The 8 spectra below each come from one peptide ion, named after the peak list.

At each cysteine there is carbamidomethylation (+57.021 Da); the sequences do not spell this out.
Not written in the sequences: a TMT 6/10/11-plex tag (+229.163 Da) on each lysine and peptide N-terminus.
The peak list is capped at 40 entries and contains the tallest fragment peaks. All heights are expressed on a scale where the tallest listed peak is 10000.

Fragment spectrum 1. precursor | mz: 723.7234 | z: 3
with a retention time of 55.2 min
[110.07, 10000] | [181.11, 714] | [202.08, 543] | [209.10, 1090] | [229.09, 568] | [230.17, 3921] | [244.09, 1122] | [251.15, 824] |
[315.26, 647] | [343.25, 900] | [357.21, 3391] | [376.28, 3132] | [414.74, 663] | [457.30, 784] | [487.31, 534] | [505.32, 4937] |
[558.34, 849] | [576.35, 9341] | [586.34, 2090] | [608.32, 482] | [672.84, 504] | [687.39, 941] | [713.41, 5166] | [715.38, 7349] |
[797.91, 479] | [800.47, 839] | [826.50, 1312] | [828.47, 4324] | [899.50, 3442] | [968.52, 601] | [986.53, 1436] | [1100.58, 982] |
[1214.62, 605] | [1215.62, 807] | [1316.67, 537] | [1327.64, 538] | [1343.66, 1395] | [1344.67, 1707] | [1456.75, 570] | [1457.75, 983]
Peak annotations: 376.28 [y1 +K] | 505.32 [y2 +E] | 576.35 [y3 +A] | 713.41 [y4 +H] | 357.21 [y4++] | 826.50 [y5 +L] | 343.25 [b1 +L] | 457.30 [b2 +N] | 586.34 [b3 +E] | 715.38 [b4 +E] | 828.47 [b5 +I] | 899.50 [b6 +A] | 986.53 [b7 +S] | 1100.58 [b8 +N] | 1214.62 [b9 +N] | 1343.66 [b10 +E] | 1456.75 [b11 +L] | 487.31 [y2-H2O] | 968.52 [b7-H2O] | 315.26 [a1] | 558.34 [a3] | 687.39 [a4] | 800.47 [a5] | 181.11 [internal HA-CO] | 202.08 [internal SN] | 209.10 [internal HA] | 229.09 [internal NN] | 244.09 [internal NE] | 251.15 [internal LH] | 110.07 [H immonium] | 230.17 [cleaved tag] | 1215.62 [b9 iso1] | 1344.67 [b10 iso1] | 1457.75 [b11 iso1]
Top candidate: LNEEIASNNELHAEK (99%)

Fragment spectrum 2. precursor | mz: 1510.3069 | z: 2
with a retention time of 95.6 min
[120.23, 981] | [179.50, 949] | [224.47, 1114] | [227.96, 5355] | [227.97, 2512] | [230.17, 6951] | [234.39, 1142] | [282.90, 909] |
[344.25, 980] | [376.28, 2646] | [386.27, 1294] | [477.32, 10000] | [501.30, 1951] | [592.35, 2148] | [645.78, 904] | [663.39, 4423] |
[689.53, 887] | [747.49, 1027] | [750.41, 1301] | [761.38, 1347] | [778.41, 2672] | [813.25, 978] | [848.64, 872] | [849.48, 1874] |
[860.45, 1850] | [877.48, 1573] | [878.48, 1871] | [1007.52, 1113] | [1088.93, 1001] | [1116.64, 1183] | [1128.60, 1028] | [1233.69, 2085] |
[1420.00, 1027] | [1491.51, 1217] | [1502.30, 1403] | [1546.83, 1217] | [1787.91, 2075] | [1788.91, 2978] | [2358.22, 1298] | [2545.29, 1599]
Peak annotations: 376.28 [y1 +K] | 477.32 [y2 +T] | 592.35 [y3 +D] | 663.39 [y4 +A] | 386.27 [b1 +R] | 501.30 [b2 +D] | 877.48 [b5 +NYV] | 1787.91 [b14] | 761.38 [b4-NH3] | 860.45 [b5-NH3] | 849.48 [a5] | 230.17 [cleaved tag] | 1788.91 [b14 iso1]
Top candidate: RDNYVPAVSALEQDIIEVDADTK (90%)

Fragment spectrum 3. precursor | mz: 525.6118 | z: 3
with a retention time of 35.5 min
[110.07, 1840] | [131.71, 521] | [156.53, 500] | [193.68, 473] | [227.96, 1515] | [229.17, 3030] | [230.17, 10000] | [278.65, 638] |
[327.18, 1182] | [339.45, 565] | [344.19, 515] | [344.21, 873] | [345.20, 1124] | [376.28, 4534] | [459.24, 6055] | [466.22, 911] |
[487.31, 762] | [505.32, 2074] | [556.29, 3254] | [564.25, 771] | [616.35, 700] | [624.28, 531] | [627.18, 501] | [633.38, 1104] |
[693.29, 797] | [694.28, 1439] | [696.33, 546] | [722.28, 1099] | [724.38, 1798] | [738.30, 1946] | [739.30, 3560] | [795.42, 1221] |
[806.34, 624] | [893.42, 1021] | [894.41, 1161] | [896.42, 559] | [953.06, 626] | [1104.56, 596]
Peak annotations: 376.28 [y1 +K] | 505.32 [y2 +E] | 633.38 [y3 +Q] | 344.21 [b1 +N] | 459.24 [b2 +D] | 556.29 [b3 +P] | 724.38 [b5 +PA] | 795.42 [b6 +A] | 487.31 [y2-H2O] | 616.35 [y3-NH3] | 230.17 [cleaved tag]
Top candidate: NDPPAAM[Oxidation]QEK (99%)

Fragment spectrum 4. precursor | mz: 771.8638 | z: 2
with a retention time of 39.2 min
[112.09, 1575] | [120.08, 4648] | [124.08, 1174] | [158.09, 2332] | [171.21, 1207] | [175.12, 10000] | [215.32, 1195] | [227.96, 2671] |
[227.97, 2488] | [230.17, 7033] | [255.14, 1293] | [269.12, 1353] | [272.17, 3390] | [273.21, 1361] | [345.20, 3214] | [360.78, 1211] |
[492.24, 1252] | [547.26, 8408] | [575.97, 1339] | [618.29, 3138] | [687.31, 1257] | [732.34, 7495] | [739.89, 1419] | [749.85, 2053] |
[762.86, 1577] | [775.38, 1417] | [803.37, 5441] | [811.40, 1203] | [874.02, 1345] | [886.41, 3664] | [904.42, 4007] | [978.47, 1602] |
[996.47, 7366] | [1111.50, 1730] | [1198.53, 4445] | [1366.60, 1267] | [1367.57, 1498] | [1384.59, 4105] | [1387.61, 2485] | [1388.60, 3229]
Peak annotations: 175.12 [y1 +R] | 492.24 [y4 +STE] | 811.40 [y7 +ATF] | 996.47 [y9 +AN] | 1111.50 [y10 +D] | 1198.53 [y11 +S] | 345.20 [b1 +D] | 547.26 [b3 +SD] | 618.29 [b4 +A] | 732.34 [b5 +N] | 803.37 [b6 +A] | 904.42 [b7 +T] | 158.09 [y1-NH3] | 886.41 [b7-H2O] | 775.38 [a6] | 762.86 [precursor-H2O++] | 112.09 [R-NH3 immonium] | 120.08 [F immonium] | 230.17 [cleaved tag]
Top candidate: DSDANATFSTER (99%)

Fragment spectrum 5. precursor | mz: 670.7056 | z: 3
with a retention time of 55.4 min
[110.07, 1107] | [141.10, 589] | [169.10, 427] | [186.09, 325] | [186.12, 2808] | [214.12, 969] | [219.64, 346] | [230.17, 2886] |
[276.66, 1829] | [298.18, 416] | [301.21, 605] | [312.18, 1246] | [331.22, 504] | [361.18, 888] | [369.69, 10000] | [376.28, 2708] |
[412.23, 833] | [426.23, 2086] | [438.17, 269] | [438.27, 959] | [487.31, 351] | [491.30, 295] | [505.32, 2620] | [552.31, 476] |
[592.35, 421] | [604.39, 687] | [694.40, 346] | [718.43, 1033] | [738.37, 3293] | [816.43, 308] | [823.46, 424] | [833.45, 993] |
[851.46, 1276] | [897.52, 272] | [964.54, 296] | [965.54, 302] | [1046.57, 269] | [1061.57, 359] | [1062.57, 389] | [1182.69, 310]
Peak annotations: 376.28 [y1 +K] | 505.32 [y2 +E] | 604.39 [y3 +V] | 718.43 [y4 +N] | 833.45 [y5 +D] | 1046.57 [y7 +NV] | 301.21 [b1 +A] | 438.27 [b2 +H] | 219.64 [b2++] | 552.31 [b3 +N] | 276.66 [b3++] | 312.18 [b4++ +A] | 738.37 [b5 +D] | 369.69 [b5++] | 851.46 [b6 +L] | 426.23 [b6++] | 964.54 [b7 +I] | 487.31 [y2-H2O] | 816.43 [y5-NH3] | 361.18 [b5-NH3++] | 823.46 [a6] | 186.09 [internal NA] | 186.12 [internal NV-CO] | 214.12 [internal NV] | 438.17 [internal HNAD] | 110.07 [H immonium] | 230.17 [cleaved tag] | 965.54 [b7 iso1]
Top candidate: AHNADLINVDNVEK (99%)

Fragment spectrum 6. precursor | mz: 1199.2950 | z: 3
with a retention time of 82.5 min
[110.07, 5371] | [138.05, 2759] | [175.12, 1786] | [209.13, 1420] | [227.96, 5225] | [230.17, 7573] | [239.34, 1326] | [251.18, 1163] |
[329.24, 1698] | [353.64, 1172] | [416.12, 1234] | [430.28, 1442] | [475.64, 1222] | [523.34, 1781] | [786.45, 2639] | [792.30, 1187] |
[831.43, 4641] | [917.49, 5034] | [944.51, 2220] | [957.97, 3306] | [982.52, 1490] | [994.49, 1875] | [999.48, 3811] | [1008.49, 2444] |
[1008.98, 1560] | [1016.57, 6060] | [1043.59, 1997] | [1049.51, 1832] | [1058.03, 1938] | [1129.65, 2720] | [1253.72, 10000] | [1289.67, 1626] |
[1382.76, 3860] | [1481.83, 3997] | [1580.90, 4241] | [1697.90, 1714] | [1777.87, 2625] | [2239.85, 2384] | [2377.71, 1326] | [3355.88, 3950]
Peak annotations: 175.12 [y1 +R] | 831.43 [y9] | 944.51 [y10 +L] | 1043.59 [y11 +V] | 1253.72 [y13 +PI] | 1382.76 [y14 +E] | 1481.83 [y15 +V] | 1580.90 [y16 +V] | 786.45 [b6] | 917.49 [b7 +M] | 1016.57 [b8 +V] | 1129.65 [b9 +L] | 1289.67 [b10 +C] | 1777.87 [b15] | 957.97 [b16++ +H] | 1008.49 [b17++ +T] | 1058.03 [b18++ +V] | 999.48 [b17-H2O++] | 1049.51 [b18-NH3++] | 110.07 [H immonium] | 230.17 [cleaved tag]
Top candidate: GILSEGMVLCTSNADHTVVEPIVLPATATAGSR (90%)

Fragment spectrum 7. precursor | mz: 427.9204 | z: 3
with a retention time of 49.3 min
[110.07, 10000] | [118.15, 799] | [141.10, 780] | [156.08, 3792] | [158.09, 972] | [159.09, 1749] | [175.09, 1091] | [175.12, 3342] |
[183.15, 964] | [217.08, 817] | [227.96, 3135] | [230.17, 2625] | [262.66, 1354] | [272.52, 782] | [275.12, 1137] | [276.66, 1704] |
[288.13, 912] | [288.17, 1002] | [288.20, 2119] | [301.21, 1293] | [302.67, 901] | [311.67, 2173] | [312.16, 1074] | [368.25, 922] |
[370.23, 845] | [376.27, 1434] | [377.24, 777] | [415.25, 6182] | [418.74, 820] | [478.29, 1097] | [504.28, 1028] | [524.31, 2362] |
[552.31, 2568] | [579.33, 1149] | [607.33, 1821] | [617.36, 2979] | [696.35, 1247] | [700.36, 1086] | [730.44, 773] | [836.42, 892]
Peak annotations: 175.12 [y1 +R] | 288.20 [y2 +I] | 504.28 [y4 +SE] | 617.36 [y5 +I] | 730.44 [y6 +I] | 301.21 [b1 +A] | 415.25 [b2 +N] | 552.31 [b3 +H] | 276.66 [b3++] | 158.09 [y1-NH3] | 524.31 [a3] | 217.08 [internal SE] | 110.07 [H immonium] | 230.17 [cleaved tag]
Top candidate: ANHIISEIR (99%)

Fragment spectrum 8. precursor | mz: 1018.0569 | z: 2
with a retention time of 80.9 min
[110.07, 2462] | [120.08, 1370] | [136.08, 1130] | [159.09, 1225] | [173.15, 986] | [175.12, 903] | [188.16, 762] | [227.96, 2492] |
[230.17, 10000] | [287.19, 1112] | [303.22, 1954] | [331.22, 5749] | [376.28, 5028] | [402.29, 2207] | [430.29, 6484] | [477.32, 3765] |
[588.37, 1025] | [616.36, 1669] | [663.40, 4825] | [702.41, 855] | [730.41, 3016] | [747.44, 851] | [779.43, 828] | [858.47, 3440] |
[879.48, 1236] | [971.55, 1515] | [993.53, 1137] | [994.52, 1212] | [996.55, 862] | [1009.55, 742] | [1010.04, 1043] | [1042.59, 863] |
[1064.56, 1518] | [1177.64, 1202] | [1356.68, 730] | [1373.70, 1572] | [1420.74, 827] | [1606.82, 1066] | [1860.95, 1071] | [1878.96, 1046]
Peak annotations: 376.28 [y1 +K] | 477.32 [y2 +T] | 663.40 [y3 +W] | 879.48 [y5 +TD] | 993.53 [y6 +N] | 1064.56 [y7 +A] | 1177.64 [y8 +L] | 331.22 [b1 +T] | 430.29 [b2 +V] | 616.36 [b3 +W] | 730.41 [b4 +N] | 858.47 [b5 +Q] | 971.55 [b6 +L] | 1042.59 [b7 +A] | 303.22 [a1] | 402.29 [a2] | 588.37 [a3] | 702.41 [a4] | 159.09 [W immonium] | 230.17 [cleaved tag]
Top candidate: TVWNQLANTDWTK (99%)

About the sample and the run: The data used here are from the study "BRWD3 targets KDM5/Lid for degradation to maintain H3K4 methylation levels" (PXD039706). This one is from Drosophila melanogaster. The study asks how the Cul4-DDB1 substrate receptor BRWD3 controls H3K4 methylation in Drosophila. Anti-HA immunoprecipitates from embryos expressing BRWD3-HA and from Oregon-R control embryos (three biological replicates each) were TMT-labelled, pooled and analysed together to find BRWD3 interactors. Digestion of the proteins employed trypsin. Measured on Orbitrap Fusion (HCD).